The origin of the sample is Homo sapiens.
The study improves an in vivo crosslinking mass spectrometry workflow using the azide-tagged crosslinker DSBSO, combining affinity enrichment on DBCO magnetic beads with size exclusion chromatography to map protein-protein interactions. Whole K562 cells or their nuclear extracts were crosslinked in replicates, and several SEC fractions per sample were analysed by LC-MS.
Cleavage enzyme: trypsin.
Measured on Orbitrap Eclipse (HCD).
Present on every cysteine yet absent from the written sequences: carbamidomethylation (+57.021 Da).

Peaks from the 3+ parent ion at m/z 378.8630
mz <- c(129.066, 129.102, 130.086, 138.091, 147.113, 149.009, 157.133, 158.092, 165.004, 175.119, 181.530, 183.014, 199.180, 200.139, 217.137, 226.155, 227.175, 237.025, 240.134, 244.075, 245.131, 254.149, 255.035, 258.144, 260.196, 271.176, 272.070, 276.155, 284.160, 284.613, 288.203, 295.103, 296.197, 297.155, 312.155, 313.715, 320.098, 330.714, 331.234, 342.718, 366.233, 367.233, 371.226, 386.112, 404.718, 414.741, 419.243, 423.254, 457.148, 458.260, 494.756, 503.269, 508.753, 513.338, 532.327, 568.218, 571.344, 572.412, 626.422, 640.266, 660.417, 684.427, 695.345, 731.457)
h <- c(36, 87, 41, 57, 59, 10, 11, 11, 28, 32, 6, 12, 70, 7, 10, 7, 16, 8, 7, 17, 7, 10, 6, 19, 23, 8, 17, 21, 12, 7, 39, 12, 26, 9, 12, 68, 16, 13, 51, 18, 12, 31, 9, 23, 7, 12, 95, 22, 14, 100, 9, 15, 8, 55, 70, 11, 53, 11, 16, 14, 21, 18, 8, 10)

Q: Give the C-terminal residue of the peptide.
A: That is arginine (R).

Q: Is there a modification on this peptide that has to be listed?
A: No.

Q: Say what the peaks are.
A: [(175.12, "y1"), (288.20, "y2"), (419.24, "y3"), (532.33, "y4"), (660.42, "y5"), (330.71, "y5²⁺"), (731.46, "y6"), (366.23, "y6²⁺"), (423.25, "y7²⁺"), (503.27, "y8²⁺"), (158.09, "y1-NH3"), (271.18, "y2-NH3"), (414.74, "y7-NH3²⁺"), (494.76, "y8-NH3²⁺"), (272.07, "b2-H2O"), (386.11, "b3-H2O"), (457.15, "b4-H2O")]

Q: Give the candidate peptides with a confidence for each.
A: ECNAKIMIR
Confidence: near certain, 99%
Other possibilities: none in contention